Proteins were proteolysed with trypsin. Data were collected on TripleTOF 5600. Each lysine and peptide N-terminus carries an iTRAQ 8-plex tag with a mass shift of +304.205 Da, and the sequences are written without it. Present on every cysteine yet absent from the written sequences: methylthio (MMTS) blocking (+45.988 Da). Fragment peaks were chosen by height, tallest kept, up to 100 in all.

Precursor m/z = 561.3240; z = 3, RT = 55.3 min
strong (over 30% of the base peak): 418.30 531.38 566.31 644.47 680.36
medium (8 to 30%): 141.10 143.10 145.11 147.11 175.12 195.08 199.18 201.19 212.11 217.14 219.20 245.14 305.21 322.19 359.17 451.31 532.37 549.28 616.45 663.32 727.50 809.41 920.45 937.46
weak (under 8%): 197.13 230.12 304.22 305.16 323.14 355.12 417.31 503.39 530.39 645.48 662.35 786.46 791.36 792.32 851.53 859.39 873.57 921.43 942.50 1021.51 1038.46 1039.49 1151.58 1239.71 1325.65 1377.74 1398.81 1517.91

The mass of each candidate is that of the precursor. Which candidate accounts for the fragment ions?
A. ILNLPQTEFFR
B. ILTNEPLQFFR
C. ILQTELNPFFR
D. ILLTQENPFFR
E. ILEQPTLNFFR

Answer: D
The matched b and y ions number 5 for A, 5 for B, 7 for C, 11 for D and 5 for E.

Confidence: 99%
Assigned peaks:
175.12 → y1
322.19 → y2
566.31 → y4
680.36 → y5
809.41 → y6
937.46 → y7
1151.58 → y9
418.30 → b1
531.38 → b2
644.47 → b3
873.57 → b5
305.16 → y2-NH3
549.28 → y4-NH3
663.32 → y5-NH3
727.50 → b4-H2O
503.39 → a2
305.21 → whole tag